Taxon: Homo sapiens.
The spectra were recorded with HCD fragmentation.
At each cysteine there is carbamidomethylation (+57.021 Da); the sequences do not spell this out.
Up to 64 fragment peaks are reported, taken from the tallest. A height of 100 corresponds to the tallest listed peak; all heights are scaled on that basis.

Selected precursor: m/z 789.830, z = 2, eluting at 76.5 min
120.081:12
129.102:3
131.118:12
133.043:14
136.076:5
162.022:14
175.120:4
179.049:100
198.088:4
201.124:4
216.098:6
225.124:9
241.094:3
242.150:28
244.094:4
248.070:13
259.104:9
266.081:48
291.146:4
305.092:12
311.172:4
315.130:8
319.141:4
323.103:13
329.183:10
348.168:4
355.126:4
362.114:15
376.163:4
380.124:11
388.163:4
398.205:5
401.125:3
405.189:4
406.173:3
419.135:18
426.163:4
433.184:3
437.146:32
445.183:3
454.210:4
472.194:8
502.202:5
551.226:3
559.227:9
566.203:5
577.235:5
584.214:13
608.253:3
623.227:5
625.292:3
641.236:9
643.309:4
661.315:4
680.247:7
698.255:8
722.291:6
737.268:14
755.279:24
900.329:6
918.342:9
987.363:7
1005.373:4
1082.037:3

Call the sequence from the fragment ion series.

The 2+ precursor at m/z 789.830 corresponds to a neutral mass of 1577.645 Da.

Start at 19.018 (water plus a proton) and follow the y series from the C-terminus:
y1 179.049: +160.031 = C(+57.02)
y2 266.081: +87.032 = S
y3 323.103: +57.022 = G
y4 380.124: +57.021 = G
y5 437.146: +57.022 = G
y6 584.214: +147.068 = F
y7 641.236: +57.022 = G
y8 698.255: +57.019 = G
y9 755.279: +57.024 = G
y10 918.342: +163.063 = Y
y11 1005.373: +87.031 = S
Whole peptide (MH+) minus the last y ion: 573.28 = an unread stretch

Reading the b ions from the N-terminus, with a proton (1.007) as the start:
b2 242.150: +241.143 = a mass that would fit L/I + Q
b3 329.183: +87.033 = S
b? 661.315: +332.132 = an unread stretch

From b 329.183, y 1005.373 and the neutral mass: 245.10 = an unread stretch

From these steps alone: <gap 241.143>S<gap 245.10>SYGGGFGGGSC.

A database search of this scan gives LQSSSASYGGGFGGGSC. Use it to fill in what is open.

The gap of 241.143 is LQ, calculated 241.143.
The gap of 245.10 is SSA, calculated 245.101.
Total: 1577.642 Da calculated, 1577.645 Da from the precursor.

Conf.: 99%
Annotation: imm. F (120.081) | imm. C(cam) (133.043) | imm. Y (136.076) | y(1) (179.049) | internal-QS-H2O (198.088) | internal-QS (216.098) | b(2)-NH3 (225.124) | b(2) (242.150) | y(2)-H2O (248.070) | internal-GGGS (259.104) | y(2) (266.081) | y(3)-H2O (305.092) | b(3)-H2O (311.172) | internal-GGGF (319.141) | y(3) (323.103) | b(3) (329.183) | y(4)-H2O (362.114) | y(4) (380.124) | b(4)-H2O (398.205) | y(5)-H2O (419.135) | y(5) (437.146) | y(6)-H2O (566.203) | y(6) (584.214) | y(7)-H2O (623.227) | y(7) (641.236) | b(7)-H2O (643.309) | b(7) (661.315) | y(8)-H2O (680.247) | y(8) (698.255) | y(9)-H2O (737.268) | y(9) (755.279) | y(10)-H2O (900.329) | y(10) (918.342) | y(11)-H2O (987.363) | y(11) (1005.373)